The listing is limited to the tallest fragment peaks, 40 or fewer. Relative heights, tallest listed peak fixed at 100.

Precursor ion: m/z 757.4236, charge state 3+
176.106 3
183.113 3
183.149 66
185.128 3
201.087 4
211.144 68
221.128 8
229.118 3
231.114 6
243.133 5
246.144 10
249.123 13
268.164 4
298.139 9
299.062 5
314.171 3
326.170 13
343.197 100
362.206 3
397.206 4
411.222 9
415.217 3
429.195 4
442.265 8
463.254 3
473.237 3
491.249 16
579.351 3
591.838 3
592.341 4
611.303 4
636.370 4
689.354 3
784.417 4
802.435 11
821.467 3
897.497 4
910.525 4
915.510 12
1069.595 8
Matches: {"FTLEPTLIATLAELDVTVPIN": "90%"}
Modifications: none
Elemental formula: C105H172N22O33
Error: +1.4 ppm
Bonds covered: 9 of 20
Protein: Nuclear segregation protein BFR1 (BFR1, P38934)
Termini: one end was not made by the enzyme
Fragment matches: 343.20 is y(3), 211.14 is internal PI, 183.15 is internal PI-CO, 491.25 is b(4), 326.17 is y(3)-NH3, 249.12 is b(2), 915.51 is b(8), 802.44 is b(7), 246.14 is y(2), 1069.60 is b(10)-H2O, 221.13 is a(2), 442.27 is y(4), 231.11 is b(2)-H2O, 243.13 is internal LE, 784.42 is b(7)-H2O, 201.09 is internal AE, 429.20 is internal AELD, 314.17 is internal LAE, 362.21 is b(3), 689.35 is b(6), 185.13 is internal IA, 463.25 is a(4), 473.24 is b(4)-H2O, 415.22 is internal TLAE, 229.12 is y(2)-NH3

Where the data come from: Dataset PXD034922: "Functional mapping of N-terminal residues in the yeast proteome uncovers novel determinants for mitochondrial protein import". The sample was prepared from Saccharomyces cerevisiae. The study tests whether N-terminal acetyltransferases NatA, NatB and NatC bind translating ribosomes that make specific sets of proteins, especially mitochondrial precursors for NatC. Protein A-tagged catalytic subunits (Ard1p, Nat3p, Mak3p) were immunoprecipitated by selective translating ribosome affinity purification, with an untagged strain as control. Co-purified proteins were identified by label-free LC-MS/MS in two independent experiments. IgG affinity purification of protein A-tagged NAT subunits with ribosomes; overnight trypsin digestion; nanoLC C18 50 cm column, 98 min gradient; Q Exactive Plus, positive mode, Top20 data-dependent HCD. Recorded for this sample: strain: BY4741; material: cells; genotype: ARD1-protein A tagged; treatment: bait Ard1p (NatA); extract: IgG affinity purification of translating ribosomes (sel-TRAP). The peptides result from digestion with trypsin. The peptide ions were fragmented by HCD.